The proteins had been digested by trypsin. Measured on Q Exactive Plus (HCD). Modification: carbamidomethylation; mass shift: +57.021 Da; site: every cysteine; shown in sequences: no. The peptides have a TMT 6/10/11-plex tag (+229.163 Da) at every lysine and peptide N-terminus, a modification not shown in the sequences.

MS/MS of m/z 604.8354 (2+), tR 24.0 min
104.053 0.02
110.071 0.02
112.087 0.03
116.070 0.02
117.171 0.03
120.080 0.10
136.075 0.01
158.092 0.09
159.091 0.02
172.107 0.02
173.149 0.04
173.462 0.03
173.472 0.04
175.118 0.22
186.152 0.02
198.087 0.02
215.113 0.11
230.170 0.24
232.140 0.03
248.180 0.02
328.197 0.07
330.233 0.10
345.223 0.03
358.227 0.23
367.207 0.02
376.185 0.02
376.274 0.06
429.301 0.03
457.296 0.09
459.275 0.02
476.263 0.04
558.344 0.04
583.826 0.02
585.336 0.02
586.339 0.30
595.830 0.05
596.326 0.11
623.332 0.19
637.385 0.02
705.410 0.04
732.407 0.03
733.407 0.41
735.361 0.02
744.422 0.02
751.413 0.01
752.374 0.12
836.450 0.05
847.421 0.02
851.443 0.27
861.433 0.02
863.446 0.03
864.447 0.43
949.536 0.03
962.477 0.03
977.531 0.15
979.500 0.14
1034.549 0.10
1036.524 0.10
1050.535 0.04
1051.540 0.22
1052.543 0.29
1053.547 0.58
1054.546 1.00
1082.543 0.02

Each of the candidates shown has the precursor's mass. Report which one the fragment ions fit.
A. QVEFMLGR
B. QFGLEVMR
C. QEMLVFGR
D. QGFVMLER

Option A: QVEFMLGR. How many b and y ions match? 14 for A, 4 for B, 6 for C and 4 for D.

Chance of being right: 99%
Annotation: 104.053 = Imm-M | 112.087 = Imm-R-NH3 | 120.080 = Imm-F | 158.092 = y1-NH3 | 175.118 = y1 | 215.113 = y2-NH3 | 230.170 = whole tag | 232.140 = y2 | 328.197 = y3-NH3 | 330.233 = a1 | 345.223 = y3 | 358.227 = b1 | 376.185 = VEF internal | 429.301 = a2 | 457.296 = b2 | 476.263 = y4 | 558.344 = a3 | 586.339 = b3 | 595.830 = precursor-H2O++ | 596.326 = precursor-NH3++ | 623.332 = y5 | 705.410 = a4 | 733.407 = b4 | 752.374 = y6 | 836.450 = a5 | 847.421 = b5-NH3 | 851.443 = y7 | 864.447 = b5 | 949.536 = a6 | 977.531 = b6 | 1034.549 = b7